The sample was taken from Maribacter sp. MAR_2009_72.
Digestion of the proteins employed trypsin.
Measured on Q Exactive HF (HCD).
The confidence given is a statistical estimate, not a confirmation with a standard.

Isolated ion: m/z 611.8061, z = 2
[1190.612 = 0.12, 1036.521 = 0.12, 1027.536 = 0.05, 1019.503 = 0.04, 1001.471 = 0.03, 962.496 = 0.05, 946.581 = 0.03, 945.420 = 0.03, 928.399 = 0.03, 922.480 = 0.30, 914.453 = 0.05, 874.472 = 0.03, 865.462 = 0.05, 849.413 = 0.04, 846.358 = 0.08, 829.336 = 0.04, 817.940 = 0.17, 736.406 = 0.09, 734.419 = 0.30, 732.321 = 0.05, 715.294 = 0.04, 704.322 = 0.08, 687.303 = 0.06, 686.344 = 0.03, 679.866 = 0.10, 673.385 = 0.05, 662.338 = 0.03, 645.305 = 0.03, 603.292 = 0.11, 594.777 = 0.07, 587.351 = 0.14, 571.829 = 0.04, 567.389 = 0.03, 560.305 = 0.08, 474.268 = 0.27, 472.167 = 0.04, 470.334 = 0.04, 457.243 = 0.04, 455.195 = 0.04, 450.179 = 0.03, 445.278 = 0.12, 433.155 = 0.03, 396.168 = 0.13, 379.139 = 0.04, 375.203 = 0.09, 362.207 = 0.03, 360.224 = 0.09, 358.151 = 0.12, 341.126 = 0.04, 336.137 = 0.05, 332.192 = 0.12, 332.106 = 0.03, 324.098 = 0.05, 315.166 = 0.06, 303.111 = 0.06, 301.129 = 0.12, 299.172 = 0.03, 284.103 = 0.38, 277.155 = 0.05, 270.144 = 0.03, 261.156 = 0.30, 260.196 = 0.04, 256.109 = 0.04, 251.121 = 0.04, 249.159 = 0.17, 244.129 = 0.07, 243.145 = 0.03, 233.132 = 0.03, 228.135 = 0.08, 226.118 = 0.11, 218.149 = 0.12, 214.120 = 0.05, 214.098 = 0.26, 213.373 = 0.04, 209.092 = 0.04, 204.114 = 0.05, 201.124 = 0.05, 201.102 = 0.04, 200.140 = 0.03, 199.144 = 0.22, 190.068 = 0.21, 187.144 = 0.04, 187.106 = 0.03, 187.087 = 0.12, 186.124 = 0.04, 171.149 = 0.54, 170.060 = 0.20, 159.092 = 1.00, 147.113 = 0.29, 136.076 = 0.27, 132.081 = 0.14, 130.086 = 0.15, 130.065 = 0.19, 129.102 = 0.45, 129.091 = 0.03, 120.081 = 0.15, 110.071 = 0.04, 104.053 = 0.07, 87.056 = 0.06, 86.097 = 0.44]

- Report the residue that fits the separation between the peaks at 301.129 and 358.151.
  The gap is 57.022, which matches glycine (G), residue mass 57.021.

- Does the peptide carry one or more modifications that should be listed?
  No.

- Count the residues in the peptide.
  Its length is 10 residues.

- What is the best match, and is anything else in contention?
  WNGMFINVNK
Confidence: firm
Other possibilities: none

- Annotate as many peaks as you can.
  [(86.10, "imm. L/I"), (87.06, "imm. N"), (104.05, "imm. M"), (120.08, "imm. F"), (129.10, "y_1-18"), (130.09, "y_1-17"), (147.11, "y_1"), (159.09, "imm. W"), (186.12, "int NV-28"), (200.14, "int IN-28"), (214.12, "int NV"), (228.14, "int IN"), (243.15, "y_2-18"), (244.13, "y_2-17"), (261.16, "y_2"), (284.10, "b_2-17"), (301.13, "b_2"), (303.11, "int NGM"), (336.14, "int GMF"), (341.13, "b_3-17"), (358.15, "b_3"), (360.22, "y_3"), (375.20, "int FIN"), (450.18, "int NGMF"), (457.24, "y_4-17"), (472.17, "b_4-17"), (474.27, "y_4"), (587.35, "y_5"), (603.29, "precursor-17^2"), (732.32, "b_6-17"), (734.42, "y_6"), (846.36, "b_7-17"), (865.46, "y_7"), (922.48, "y_8"), (945.42, "b_8-17"), (1019.50, "y_9-17"), (1036.52, "y_9")]
Apparently also in the isolation window: VVYITDREAIIDINAK, 3+, precursor 611.68. Ions: b_2 199.14, y_2 218.15, y_3 332.19, b_3 362.21, y_4 445.28, y_5 560.31, y_6 673.39